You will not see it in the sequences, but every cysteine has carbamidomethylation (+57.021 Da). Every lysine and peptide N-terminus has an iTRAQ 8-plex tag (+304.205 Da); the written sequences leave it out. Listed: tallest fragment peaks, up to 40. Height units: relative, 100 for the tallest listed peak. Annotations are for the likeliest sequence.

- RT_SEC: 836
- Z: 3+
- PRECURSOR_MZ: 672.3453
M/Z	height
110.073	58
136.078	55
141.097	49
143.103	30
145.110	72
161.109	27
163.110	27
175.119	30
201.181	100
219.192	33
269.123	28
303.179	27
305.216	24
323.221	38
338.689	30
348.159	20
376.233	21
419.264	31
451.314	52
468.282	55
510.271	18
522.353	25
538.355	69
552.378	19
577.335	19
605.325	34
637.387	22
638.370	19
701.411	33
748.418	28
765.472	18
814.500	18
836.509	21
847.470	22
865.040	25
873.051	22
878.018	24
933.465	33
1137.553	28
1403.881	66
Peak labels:
imm. H	110.073
b1	468.282
imm. Y	136.078
y1	451.314
b2	605.325
b5	933.465
b3^2	338.689
y4-NH3	748.418
b7	1137.553
b2^2	303.179
y2	522.353
intact tag	305.216
y3	637.387
a2	577.335
Proposed peptides:
1. YHAEQFGLQDAK 99%
PTMs: only the fixed ones | Calculated monoisotopic mass: 2014.0733 Da | Backbone bonds with an ion: 8 of 11 | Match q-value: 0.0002 | Order not shown by the fragments: E4-Q5, F6-G7, L8-Q9

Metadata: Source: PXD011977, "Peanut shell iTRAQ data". Species: Arachis hypogaea. Sample details: run type: fraction series; material: shell; extract: high-pH reversed-phase peptide fraction; itraq channels: mixed treatment conditions. The protein sample was treated with trypsin for digestion. For these measurements the instrument was TripleTOF 5600.